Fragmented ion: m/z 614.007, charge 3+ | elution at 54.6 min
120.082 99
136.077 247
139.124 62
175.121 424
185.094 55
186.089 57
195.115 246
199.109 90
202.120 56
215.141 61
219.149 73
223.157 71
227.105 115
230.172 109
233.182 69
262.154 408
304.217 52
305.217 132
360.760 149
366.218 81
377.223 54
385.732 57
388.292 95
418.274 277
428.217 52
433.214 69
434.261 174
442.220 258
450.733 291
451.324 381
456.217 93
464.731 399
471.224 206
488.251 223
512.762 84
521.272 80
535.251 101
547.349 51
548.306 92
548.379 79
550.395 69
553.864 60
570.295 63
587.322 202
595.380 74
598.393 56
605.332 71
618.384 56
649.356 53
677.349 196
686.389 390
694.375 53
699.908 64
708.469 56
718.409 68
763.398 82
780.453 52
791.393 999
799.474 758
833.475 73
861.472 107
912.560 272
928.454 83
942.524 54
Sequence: [TMTpro]-ENENHILVVPESR
Certainty: firm
Lower-ranked matches: none
Modifications: a TMTpro tag on the N-terminus
Monoisotopic mass: 1838.9811 Da
Intensity explained: 57%
Bond coverage: 11 of 12
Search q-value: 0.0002
From protein: Cyclin-dependent kinase 11B (Cdk11b, P24788)
Protein positions: 353-365
Precursor neutral mass: 1838.999 Da
Matched peaks: 175.12 y1, 199.11 internal PE-28, 227.11 internal PE, 262.15 y2, 305.22 whole tag, 434.26 b1, 456.22 b5-17^2+, 464.73 b5^2+, 471.22 y4-17, 488.25 y4, 512.76 b6-17^2+, 521.27 b6^2+, 548.31 b2, 570.30 y5-17, 587.32 y5, 649.36 a3, 677.35 b3, 686.39 y6, 763.40 a4, 791.39 b4, 799.47 y7, 912.56 y8, 928.45 b5

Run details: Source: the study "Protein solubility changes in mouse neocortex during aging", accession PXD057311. Taxonomy: Mus musculus. The study examines how protein solubility changes in mouse neocortex during aging, profiling the insoluble proteome (insolubilome) as a readout of proteostasis. Neocortex tissue fractions from mice of different ages were labelled with 18-plex TMT, pooled and fractionated, so every run contains all conditions. Experimental condition: run type: fraction series; material: neocortex; fraction: basic pH fraction 42. Digestion enzyme: trypsin. For these measurements the instrument was Orbitrap Exploris 480 and fragmentation was done by HCD.